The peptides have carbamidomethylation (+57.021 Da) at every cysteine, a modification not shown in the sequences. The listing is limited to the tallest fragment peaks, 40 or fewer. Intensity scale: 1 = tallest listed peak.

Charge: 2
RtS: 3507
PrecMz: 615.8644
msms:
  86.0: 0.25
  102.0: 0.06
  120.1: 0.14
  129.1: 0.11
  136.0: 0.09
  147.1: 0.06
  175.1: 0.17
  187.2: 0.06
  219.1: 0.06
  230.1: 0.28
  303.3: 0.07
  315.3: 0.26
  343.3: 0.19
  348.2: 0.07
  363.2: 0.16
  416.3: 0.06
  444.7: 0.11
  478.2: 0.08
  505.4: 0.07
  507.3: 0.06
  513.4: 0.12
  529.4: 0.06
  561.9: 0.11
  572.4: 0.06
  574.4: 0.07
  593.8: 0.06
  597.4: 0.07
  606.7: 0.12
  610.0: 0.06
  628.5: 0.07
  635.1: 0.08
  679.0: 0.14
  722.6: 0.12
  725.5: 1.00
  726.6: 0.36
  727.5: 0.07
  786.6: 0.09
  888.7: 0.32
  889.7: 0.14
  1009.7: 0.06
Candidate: DGGLYPVLLKR, 99%
Error: +0.8 ppm
Intensity explained: 63%
Cleavages seen: 8 of 10
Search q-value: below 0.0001
Precursor neutral mass: 1229.714 Da
Order taken from the database: D1-G3
Fragment assignments: 86.0 [immonium L/I], 136.0 [immonium Y], 175.1 [y1], 230.1 [b3], 303.3 [y2], 343.3 [b4], 363.2 [y6(2+)], 416.3 [y3], 444.7 [y7(2+)], 478.2 [a5], 529.4 [y4], 606.7 [parent-18(2+)], 628.5 [y5], 725.5 [y6], 726.6 [y6+i], 888.7 [y7], 889.7 [y7+i]

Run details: The sample is from Toxoplasma gondii. Digest: trypsin. MS instrument: Orbitrap Eclipse. Expect fragment mass errors of up to 0.5 m/z.